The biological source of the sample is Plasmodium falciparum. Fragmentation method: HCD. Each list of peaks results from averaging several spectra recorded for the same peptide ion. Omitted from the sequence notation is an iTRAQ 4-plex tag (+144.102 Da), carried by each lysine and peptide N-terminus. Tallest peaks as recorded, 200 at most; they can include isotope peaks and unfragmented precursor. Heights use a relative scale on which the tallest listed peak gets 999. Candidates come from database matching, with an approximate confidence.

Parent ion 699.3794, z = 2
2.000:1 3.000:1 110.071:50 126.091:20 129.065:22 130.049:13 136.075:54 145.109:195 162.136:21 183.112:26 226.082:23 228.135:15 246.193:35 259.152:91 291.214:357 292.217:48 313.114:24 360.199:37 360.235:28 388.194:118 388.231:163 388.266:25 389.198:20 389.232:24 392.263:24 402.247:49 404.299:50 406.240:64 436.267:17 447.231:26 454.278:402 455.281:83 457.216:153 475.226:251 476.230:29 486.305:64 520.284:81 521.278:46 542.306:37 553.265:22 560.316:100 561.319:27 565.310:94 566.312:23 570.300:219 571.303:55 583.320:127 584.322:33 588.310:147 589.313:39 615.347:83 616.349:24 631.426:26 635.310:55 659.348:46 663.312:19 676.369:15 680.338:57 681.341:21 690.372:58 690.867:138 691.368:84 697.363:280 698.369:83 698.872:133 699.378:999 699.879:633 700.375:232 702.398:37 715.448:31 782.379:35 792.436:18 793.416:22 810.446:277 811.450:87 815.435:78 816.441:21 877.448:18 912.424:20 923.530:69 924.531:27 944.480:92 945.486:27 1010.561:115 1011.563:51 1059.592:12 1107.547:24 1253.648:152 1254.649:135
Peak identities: Imm-Y = 136.075; cleaved tag = 145.109; int(LN) = 228.135; b1 = 259.152; y1 = 291.214; y1 M+1 = 292.217; a2 = 360.199; b2 = 388.194; b2 M+1 = 389.198; y2-H2O = 436.267; a3 = 447.231; y2 = 454.278; y2 M+1 = 455.281; b3-H2O = 457.216; b3 = 475.226; b3 M+1 = 476.230; a4 = 560.316; a4 M+1 = 561.319; y3-H2O = 565.310; y3-H2O M+1 = 566.312; y3 = 583.320; y3 M+1 = 584.322; b4 = 588.310; b4 M+1 = 589.313; y4-NH3 = 680.338; y4-NH3 M+1 = 681.341; precursor-H2O 2+ = 690.372; precursor-NH3 2+ = 690.867; precursor-NH3 2+ M+1 = 691.368; y4 = 697.363; y4 M+1 = 698.369; precursor 2+ = 699.378; precursor 2+ M+1 = 699.879; precursor 2+ M+2 = 700.375; y5-H2O = 792.436; y5-NH3 = 793.416; y5 = 810.446; y5 M+1 = 811.450; b6 = 815.435; b6 M+1 = 816.441; y6 = 923.530; y6 M+1 = 924.531; b7 = 944.480; b7 M+1 = 945.486; y7 = 1010.561; y7 M+1 = 1011.563; b8 = 1107.547
Shortlist:
  NESILNEYK (almost certain)
Modified residues: only the fixed ones
Elemental formula: C56[13C]6H100N14[15N]2O20
Intensity explained: 75%
Bond coverage: 8 of 8
Residues the ladder does not order: none